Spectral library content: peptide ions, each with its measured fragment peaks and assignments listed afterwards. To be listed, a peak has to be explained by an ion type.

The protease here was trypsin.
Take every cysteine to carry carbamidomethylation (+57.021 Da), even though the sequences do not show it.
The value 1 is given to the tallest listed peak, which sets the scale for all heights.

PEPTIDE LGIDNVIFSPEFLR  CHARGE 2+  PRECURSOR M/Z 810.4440
(86.097, 0.564) [imm L/I]
(120.080, 0.120) [imm F]
(175.117, 0.439) [y1]
(230.077, 0.279) [DN internal]
(399.223, 0.160) [b4]
(496.233, 0.160) [b5-NH3]
(644.352, 0.160) [y5-NH3]
(661.373, 0.279) [y5]
(748.386, 0.231) [y6]
(895.467, 0.601) [y7]
(991.497, 0.080) [y8-NH3]
(1008.565, 1.000) [y8]
(1107.624, 0.080) [y9]
How sure: 99%

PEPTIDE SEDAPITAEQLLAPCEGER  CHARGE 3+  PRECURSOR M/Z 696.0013
(175.115, 0.160) [y1]
(189.084, 0.194) [a2]
(199.064, 0.192) [b2-H2O]
(217.080, 0.226) [b2]
(332.107, 0.352) [b3]
(347.106, 0.216) [CEG internal]
(361.189, 0.427) [y3]
(374.160, 0.132) [y6++]
(385.135, 0.128) [b4-H2O]
(403.154, 0.160) [b4]
(472.205, 0.096) [y4-H2O]
(490.221, 0.224) [y4]
(500.205, 0.119) [b5]
(650.250, 0.226) [y5]
(714.344, 0.133) [b7]
(730.298, 0.128) [y6-NH3]
(747.313, 1.000) [y6]
(785.365, 0.096) [b8]
(818.361, 0.418) [y7]
(914.420, 0.096) [b9]
(931.432, 0.484) [y8]
(1044.539, 0.130) [y9]
(1172.564, 0.064) [y10]
(1473.694, 0.064) [y13]
How sure: 99%